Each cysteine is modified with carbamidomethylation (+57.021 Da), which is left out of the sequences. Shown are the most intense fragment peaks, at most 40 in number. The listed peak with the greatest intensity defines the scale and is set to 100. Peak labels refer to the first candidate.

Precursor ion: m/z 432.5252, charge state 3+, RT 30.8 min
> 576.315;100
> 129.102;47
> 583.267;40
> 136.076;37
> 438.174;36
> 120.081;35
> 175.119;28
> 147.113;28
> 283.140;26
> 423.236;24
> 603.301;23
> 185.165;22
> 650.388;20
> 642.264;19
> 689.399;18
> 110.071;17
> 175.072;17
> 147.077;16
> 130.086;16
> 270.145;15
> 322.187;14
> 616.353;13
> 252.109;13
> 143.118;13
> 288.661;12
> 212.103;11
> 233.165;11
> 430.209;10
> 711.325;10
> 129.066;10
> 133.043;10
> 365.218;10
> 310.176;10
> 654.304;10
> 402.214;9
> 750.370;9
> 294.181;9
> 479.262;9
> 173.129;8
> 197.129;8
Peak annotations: 583.267 -> y4 | 438.174 -> b4 | 120.081 -> imm F | 175.119 -> y1 | 423.236 -> y3 | 642.264 -> b6 | 110.071 -> imm H | 322.187 -> y2 | 252.109 -> b2 | 711.325 -> y6 | 133.043 -> imm C(cam) | 654.304 -> y5
Matches:
1. HNGEFGACTFR - almost certain
PTMs: only the fixed ones; Molecular formula: C55H78N18O17S; Matched intensity: 32%; Backbone bonds with an ion: 8 of 10; Residues whose order the peaks leave open: H1-N2, G3-E4

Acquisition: Organisms in this study: Sulfurospirillum multivorans and Sulfurospirillum cavolei NBRC 109482. Sample details: material: cells; extract: crude extract, short SDS gel cleanup. The proteins had been digested by trypsin. Peptides were fragmented with HCD and the spectra were recorded on Orbitrap Fusion.